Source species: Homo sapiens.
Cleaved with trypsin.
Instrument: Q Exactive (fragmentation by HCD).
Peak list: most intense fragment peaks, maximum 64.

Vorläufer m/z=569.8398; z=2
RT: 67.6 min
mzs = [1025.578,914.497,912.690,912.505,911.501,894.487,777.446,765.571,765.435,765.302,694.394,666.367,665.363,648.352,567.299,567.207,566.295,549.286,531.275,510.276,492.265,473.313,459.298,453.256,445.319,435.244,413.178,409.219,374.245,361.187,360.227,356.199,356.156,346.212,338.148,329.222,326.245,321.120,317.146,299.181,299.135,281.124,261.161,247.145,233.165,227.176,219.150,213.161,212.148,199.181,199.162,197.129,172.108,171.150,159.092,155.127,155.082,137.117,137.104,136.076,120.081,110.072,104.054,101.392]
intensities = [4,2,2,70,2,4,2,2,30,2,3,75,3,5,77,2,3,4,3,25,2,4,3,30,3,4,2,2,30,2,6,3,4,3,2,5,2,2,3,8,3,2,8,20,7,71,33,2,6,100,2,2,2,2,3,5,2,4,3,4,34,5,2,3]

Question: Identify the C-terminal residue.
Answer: Lysine, written K.

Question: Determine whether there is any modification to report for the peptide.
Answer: Yes, specifically a heavy SILAC label on K12.

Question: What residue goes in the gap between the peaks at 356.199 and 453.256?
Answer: Gap: 97.057 | Match: proline (P) | Residue mass: 97.053

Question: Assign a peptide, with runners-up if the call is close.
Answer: {"IIFVVGGPGSGK(+8.01)": "secure, 99%"}

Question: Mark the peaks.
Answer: imm F = 120.081, y1-H2O = 137.117, internal-GP = 155.082, y1 = 155.127, a2 = 199.181, y2 = 212.148, internal-FV-CO = 219.150, b2 = 227.176, internal-IF-CO = 233.165, internal-FV = 247.145, internal-IF = 261.161, internal-GPGS = 299.135, y3 = 299.181, internal-FVV = 346.212, y4 = 356.199, internal-IFV = 360.227, b3 = 374.245, y5-H2O = 435.244, a4 = 445.319, y5 = 453.256, internal-IFVV = 459.298, b4 = 473.313, y6-H2O = 492.265, y6 = 510.276, y7-H2O = 549.286, y7 = 567.299, y8-H2O = 648.352, y8 = 666.367, y9 = 765.435, y10-H2O = 894.487, y10 = 912.505